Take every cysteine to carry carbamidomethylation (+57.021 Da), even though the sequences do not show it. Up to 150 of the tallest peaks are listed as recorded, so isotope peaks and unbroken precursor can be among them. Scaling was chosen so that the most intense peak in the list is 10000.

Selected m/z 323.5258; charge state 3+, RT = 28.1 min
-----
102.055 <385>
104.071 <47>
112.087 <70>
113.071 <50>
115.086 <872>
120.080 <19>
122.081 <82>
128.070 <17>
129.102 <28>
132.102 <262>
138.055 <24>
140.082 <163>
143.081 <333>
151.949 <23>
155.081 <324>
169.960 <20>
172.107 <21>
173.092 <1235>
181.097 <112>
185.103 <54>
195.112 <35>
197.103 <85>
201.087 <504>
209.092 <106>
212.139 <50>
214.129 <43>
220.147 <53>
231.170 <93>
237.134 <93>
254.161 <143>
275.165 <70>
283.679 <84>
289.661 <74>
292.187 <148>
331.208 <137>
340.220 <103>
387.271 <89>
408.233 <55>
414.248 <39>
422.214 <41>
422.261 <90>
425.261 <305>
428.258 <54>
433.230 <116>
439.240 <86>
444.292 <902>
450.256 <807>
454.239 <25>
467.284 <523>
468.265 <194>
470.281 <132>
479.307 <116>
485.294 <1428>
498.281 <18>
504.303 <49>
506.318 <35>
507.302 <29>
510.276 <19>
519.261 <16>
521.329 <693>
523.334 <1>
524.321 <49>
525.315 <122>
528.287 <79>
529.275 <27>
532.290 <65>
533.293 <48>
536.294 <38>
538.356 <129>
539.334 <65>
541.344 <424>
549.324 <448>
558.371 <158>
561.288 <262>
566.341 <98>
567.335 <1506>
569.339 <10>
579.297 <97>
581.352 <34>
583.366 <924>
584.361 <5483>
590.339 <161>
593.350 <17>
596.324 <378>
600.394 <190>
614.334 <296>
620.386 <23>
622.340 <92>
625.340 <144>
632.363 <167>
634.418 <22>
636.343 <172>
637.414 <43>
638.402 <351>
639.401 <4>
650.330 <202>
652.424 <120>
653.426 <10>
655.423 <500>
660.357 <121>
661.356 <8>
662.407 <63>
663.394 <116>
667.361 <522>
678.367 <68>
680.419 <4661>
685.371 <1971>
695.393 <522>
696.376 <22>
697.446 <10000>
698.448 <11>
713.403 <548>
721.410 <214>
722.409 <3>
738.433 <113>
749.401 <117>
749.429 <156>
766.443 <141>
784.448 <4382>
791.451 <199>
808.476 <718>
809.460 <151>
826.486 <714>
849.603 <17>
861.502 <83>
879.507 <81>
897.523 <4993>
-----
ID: AEAPRGRVL
Match confidence: confident
Modified residues: none
Elemental formula: C41H73N15O12
Calculated monoisotopic mass: 967.5563 Da
Precursor error: -0.8 ppm
Bond coverage: 8 of 8
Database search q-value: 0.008
Protein: Exocyst complex component 3-like protein 4 (EXOC3L4, Q17RC7)
Location: 697-705
Precursor neutral mass: 967.556 Da
Order not fixed by the main ion series: none
Matched peaks:
132.102 y1 +L
231.170 y2 +V
387.271 y3 +R
444.292 y4 +G
600.394 y5 +R
697.446 y6 +P
897.523 y8 +EA
201.087 b2 +AE
583.366 y5-NH3
292.187 y5-NH3²⁺
680.419 y6-NH3
879.507 y8-H2O
173.092 a2
214.129 int(RG)
254.161 int(PR)
454.239 int(EAPR)
467.284 int(PRGR)
102.055 immonium E
112.087 immonium R-NH3
698.448 y6+i

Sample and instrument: Note that the peptides were measured with no protease digestion. Measured on Orbitrap Fusion Lumos.